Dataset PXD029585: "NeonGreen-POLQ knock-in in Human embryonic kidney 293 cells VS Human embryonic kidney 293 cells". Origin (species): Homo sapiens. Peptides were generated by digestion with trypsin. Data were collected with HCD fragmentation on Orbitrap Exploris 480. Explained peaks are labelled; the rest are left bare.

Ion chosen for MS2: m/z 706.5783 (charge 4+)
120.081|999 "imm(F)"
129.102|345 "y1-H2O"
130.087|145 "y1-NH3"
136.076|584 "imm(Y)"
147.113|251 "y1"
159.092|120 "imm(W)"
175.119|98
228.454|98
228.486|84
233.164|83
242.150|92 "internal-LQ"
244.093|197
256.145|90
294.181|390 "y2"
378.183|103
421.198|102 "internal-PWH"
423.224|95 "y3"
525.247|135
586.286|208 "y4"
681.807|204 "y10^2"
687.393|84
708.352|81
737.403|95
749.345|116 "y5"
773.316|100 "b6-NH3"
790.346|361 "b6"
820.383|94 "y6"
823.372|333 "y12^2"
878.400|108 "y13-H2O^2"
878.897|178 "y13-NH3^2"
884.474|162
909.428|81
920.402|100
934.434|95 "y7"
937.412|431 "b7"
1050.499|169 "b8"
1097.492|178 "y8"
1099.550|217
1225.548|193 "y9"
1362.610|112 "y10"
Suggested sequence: NDQRFEFLQPWHQYNAYYEFK (confidence 99%)
Chemical formula: C134H175N33O36
Calculated monoisotopic mass: 2822.2877 Da
Precursor error: -1.3 ppm
Bonds covered: 14 of 20
Species: Homo sapiens
Precursor neutral mass: 2822.284 Da
Order not shown by the fragments: N1-E6, P10-W11
Looks chimeric with: GDAASQFLVFCQK, charge 2, m/z 707.35; its peaks: b3 244.093, y3 378.183, y4 525.247, y6 737.403, y7 884.474